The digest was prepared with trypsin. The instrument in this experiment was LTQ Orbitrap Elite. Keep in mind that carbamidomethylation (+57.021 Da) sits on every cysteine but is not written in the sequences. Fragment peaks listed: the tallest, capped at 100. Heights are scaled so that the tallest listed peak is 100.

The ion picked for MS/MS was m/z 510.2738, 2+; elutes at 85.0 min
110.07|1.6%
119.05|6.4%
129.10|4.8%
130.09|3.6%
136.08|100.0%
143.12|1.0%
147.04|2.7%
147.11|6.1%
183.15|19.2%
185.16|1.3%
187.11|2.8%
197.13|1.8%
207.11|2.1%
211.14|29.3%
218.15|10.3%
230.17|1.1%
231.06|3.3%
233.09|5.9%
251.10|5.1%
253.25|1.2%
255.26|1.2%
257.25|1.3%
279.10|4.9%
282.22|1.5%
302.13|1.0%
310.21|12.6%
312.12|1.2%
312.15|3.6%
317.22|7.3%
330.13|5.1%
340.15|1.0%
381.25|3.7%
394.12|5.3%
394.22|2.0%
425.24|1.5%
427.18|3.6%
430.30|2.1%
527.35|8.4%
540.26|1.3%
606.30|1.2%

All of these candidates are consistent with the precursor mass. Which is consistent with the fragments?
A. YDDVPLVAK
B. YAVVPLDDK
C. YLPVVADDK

Option A, YDDVPLVAK. Tally of matched b and y ions: 7 for A, 1 for B and 1 for C.

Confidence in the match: 99%
Marked peaks: Imm-Y = 136.08, int. PL = 211.14, int. PL-CO = 183.15, int. VPL = 310.21, y2 = 218.15, y5 = 527.35, y3 = 317.22, y1 = 147.11, b3 = 394.12, int. DDV = 330.13, a2 = 251.10, b2 = 279.10, y1-H2O = 129.10, int. PLVA = 381.25, y1-NH3 = 130.09, int. DVP = 312.15, int. DDVP = 427.18, int. DD = 231.06, y4 = 430.30, int. VP = 197.13, int. DVPL = 425.24